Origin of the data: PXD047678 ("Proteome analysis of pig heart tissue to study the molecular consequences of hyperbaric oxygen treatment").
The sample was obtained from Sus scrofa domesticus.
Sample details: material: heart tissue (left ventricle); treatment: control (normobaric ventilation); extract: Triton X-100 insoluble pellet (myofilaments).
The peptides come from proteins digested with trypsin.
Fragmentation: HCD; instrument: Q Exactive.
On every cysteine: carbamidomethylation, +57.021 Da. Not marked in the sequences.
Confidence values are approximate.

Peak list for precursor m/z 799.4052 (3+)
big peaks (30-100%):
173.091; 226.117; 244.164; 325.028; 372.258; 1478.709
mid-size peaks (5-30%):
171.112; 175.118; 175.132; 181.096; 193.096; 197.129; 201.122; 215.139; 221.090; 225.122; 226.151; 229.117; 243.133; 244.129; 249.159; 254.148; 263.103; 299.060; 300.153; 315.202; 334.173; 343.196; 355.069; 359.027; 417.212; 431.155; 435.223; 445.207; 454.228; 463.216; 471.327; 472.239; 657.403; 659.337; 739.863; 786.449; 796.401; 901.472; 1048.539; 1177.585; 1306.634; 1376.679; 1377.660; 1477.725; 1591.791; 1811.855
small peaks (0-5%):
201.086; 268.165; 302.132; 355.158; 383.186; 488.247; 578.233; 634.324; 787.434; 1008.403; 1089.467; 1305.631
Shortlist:
1) ATAVELGYLTAEQ(deam)FDEWVKPK, probability 0.99
Modified residues: deamidation on Q13
Elemental formula: C111H166N24O35
Precursor error: -0.4 ppm
Backbone bonds with an ion: 16 of 20
Measured neutral mass: 2395.194 Da
Assigned peaks:
ion	m/z
internal AV	171.112
b2	173.091
internal GY-CO	193.096
internal LT-H2O	197.129
internal AE	201.086
internal VE-CO	201.122
internal LT	215.139
internal GY	221.090
internal EL-H2O	225.122
b3-H2O	226.117
internal VE	229.117
internal EL	243.133
b3	244.129
y2	244.164
internal FD	263.103
internal AVE	300.153
internal TAE	302.132
a4	315.202
internal LGY	334.173
b4	343.196
y3	372.258
internal DEW	431.155
internal GYLT	435.223
b5-H2O	454.228
internal ELGY	463.216
y4	471.327
b5	472.239
y5	657.403
y12++	739.863
y6	786.449
y13++	796.401
y7	901.472
y8	1048.539
y9	1177.585
y10	1306.634
y11	1377.660
b14-H2O	1477.725
y12	1478.709
y13	1591.791